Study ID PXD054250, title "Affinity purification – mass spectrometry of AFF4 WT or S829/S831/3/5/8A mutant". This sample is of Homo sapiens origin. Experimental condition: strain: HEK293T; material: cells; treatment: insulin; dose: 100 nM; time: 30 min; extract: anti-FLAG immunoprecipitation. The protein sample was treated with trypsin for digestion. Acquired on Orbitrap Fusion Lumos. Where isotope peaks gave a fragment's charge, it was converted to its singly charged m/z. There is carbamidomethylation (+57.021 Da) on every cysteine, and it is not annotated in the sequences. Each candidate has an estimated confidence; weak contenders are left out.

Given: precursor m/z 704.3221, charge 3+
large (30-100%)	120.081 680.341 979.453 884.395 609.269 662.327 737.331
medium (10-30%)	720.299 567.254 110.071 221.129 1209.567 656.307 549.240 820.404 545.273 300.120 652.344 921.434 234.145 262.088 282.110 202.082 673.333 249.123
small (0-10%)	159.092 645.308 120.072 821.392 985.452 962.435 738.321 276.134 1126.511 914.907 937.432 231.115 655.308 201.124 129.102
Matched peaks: {"y_2": 234.15, "y_5": 609.27, "y_6": 737.33, "y_7": 884.40, "y_8": 985.45, "b_5": 567.25, "b_6": 680.34, "b_9": 979.45, "b_10": 1126.51, "y_1-H2O": 129.10, "y_5-CH4SO": 545.27, "y_6-CH4SO": 673.33, "y_6-NH3": 720.30, "y_7-CH4SO": 820.40, "b_5-H2O": 549.24, "b_6-H2O": 662.33, "b_9-NH3": 962.44, "b_11-H2O": 1209.57, "a_2": 201.12, "a_6": 652.34, "int(NS)": 202.08, "int(FT-CO)": 221.13, "int(FT-H2O)": 231.12, "int(FT)": 249.12, "int(NM[+15.9949])": 262.09, "int(FQ)": 276.13, "int(PSD-H2O)": 282.11, "int(PSD)": 300.12, "Imm-H": 110.07, "Imm-F": 120.08}
Call: N[+0.9840]LNHSLPSDFTFQNM[+15.9949]NSK (70%); NLN[+0.9840]HSLPSDFTFQNM[+15.9949]NSK (20%)
Protein: Serine/threonine-protein kinase 38 (STK38, Q15208)
Location: 248-265
Precursor neutral mass: 2109.944 Da